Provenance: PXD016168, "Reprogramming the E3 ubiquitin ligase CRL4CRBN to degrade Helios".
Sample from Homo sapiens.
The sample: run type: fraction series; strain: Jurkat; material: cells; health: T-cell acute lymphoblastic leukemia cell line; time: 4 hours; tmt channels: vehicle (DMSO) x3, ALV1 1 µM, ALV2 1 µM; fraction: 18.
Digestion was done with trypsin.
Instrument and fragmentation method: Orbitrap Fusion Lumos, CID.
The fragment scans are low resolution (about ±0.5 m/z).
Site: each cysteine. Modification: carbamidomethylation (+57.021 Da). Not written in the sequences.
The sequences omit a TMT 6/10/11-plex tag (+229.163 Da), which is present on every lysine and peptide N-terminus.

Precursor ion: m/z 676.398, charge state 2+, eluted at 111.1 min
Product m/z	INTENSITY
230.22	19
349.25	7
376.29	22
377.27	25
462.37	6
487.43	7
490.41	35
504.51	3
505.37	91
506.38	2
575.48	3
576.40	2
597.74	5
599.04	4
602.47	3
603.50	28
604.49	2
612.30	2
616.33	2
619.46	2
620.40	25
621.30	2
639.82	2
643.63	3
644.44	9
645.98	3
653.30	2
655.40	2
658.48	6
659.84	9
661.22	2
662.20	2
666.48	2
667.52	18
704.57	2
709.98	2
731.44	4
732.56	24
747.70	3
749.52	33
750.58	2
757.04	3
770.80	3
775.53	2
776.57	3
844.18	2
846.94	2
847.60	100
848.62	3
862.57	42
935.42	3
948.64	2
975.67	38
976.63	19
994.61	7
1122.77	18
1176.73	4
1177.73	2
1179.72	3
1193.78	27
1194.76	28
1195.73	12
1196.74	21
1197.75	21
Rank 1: FLLEDEK (prob. 99%)
Modified residues: only the fixed ones; Formula: C57[13C]8H104N10[15N]2O18; Calculated monoisotopic mass: 1350.7801 Da; Matched intensity: 69%; Bonds covered: 6 of 6; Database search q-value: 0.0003; Protein match: Gamma-tubulin complex component 6 (TUBGCP6, Q96RT7); Location: 794-800; Measured neutral mass: 1350.781 Da
Assigned peaks: 847.60 [b5], 505.37 [y2], 862.57 [y5], 975.67 [y6], 490.41 [b2], 749.52 [y4], 603.50 [b3], 620.40 [y3], 377.27 [b1], 732.56 [b4], 376.29 [y1], 976.63 [b6], 667.52 [precursor-H2O^2], 349.25 [a1], 487.43 [y2-H2O], 462.37 [a2], 731.44 [y4-H2O], 602.47 [y3-H2O], 575.48 [a3], 848.62 [b5 M+1], 506.38 [y2 M+1], 621.30 [y3 M+1], 750.58 [y4 M+1], 704.57 [a4], 604.49 [b3 M+1]